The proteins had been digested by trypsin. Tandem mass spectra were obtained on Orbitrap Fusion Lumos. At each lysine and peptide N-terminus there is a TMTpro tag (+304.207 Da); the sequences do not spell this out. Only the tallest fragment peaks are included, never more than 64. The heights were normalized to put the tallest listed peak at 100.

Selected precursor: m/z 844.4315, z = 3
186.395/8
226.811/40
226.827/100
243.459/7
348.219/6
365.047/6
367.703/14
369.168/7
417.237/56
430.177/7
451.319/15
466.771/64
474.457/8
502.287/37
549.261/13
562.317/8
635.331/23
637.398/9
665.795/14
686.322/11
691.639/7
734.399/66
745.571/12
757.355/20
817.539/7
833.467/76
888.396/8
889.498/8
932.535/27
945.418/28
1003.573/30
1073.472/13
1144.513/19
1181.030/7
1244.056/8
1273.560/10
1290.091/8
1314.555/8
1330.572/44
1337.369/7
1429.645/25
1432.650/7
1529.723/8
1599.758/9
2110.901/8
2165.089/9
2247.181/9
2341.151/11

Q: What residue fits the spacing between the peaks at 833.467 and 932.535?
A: The difference is 99.068, which corresponds to valine (V), residue mass 99.068.

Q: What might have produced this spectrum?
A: QSDVVVAVVGEAQGMAHEASSR - 99%

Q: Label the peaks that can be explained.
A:
ion	m/z
y5	549.261
y6	686.322
y7	757.355
y8	888.396
y9	945.418
y10	1073.472
y11	1144.513
y12	1273.560
y13	1330.572
y13(2+)	665.795
y14	1429.645
y16	1599.758
b3	635.331
b4	734.399
b5	833.467
b6	932.535
b7	1003.573
b19-H2O	2165.089

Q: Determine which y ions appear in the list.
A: y5, y6, y7, y8, y9, y10, y11, y12, y13, y14 and y16.

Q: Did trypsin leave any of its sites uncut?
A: Zero.

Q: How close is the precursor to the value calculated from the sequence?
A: Taking 844.4330 as the calculated m/z, the error equals -1.7 ppm.